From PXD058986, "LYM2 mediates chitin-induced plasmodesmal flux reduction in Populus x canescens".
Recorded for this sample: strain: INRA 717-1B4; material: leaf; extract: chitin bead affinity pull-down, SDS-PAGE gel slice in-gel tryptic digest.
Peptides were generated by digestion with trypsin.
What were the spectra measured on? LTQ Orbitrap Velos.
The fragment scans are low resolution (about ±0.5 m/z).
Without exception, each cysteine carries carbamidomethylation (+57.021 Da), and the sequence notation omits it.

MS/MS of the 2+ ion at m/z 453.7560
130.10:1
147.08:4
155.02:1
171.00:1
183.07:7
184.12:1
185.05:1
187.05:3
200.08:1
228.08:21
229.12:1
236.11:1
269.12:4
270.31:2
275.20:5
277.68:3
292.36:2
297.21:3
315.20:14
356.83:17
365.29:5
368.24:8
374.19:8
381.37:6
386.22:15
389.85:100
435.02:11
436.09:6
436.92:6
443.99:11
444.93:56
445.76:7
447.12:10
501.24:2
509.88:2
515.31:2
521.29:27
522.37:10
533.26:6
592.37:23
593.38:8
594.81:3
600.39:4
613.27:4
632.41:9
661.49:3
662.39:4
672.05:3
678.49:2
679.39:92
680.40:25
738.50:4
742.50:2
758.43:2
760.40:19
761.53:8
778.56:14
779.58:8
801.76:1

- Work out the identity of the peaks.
  147.08 = y1, 228.08 = b3, 275.20 = y2, 297.21 = b4-18, 315.20 = b4, 368.24 = b5-18, 374.19 = y3, 386.22 = b5, 389.85 = y7^2, 444.93 = p-18^2, 515.31 = b6-18, 521.29 = y4, 522.37 = y4 M+1, 533.26 = b6, 592.37 = y5, 593.38 = y5 M+1, 632.41 = b7, 661.49 = y6-18, 662.39 = y6-17, 679.39 = y6, 680.40 = y6 M+1, 742.50 = b8-18, 760.40 = b8, 761.53 = b8 M+1, 778.56 = y7, 779.58 = y7 M+1

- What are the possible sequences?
  GAVSAFVQK (high, 99%)